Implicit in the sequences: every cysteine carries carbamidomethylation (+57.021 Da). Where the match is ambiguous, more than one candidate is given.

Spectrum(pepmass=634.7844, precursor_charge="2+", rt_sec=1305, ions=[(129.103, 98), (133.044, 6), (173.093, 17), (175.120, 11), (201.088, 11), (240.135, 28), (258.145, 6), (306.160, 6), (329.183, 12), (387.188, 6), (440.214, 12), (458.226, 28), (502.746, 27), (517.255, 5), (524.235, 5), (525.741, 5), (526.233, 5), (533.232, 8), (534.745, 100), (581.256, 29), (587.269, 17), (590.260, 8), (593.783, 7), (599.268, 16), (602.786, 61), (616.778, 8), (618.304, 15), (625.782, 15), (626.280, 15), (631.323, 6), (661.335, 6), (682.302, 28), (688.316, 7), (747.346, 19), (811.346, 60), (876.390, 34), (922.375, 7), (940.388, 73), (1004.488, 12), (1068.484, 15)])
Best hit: AEKEETGM[+15.9949]AMR [0.75]; else AEKEETGMAM[+15.9949]R [0.20]
From protein: Protein-glutamine gamma-glutamyltransferase 2 (TGM2, P21980)
Species: Homo sapiens
Fragment matches (top candidate): 175.120 = y1, 306.160 = y2, 524.235 = y4, 581.256 = y5, 682.302 = y6, 811.346 = y7, 940.388 = y8, 1068.484 = y9, 534.745 = y9++, 599.268 = y10++, 201.088 = b2, 329.183 = b3, 458.226 = b4, 587.269 = b5, 688.316 = b6, 517.255 = y5-CH4SO, 618.304 = y6-CH4SO, 747.346 = y7-CH4SO, 876.390 = y8-CH4SO, 922.375 = y8-H2O, 1004.488 = y9-CH4SO, 502.746 = y9-CH4SO++, 525.741 = y9-H2O++, 526.233 = y9-NH3++, 590.260 = y10-H2O++, 440.214 = b4-H2O, 173.093 = a2, 602.786 = parent-CH4SO++, 625.782 = parent-H2O++, 240.135 = internal-EK-H2O, 258.145 = internal-EK, 387.188 = internal-EKE, 626.280 = parent-H2O++ M+1

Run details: The sample material stems from Homo sapiens. Sample conditions: clinical group: histologically normal; time: fetal; material: liver; extract: basic reversed-phase peptide fractionation; method: basic reversed-phase fractionation, LTQ Orbitrap Elite; fraction: 13. The fragments were produced by HCD.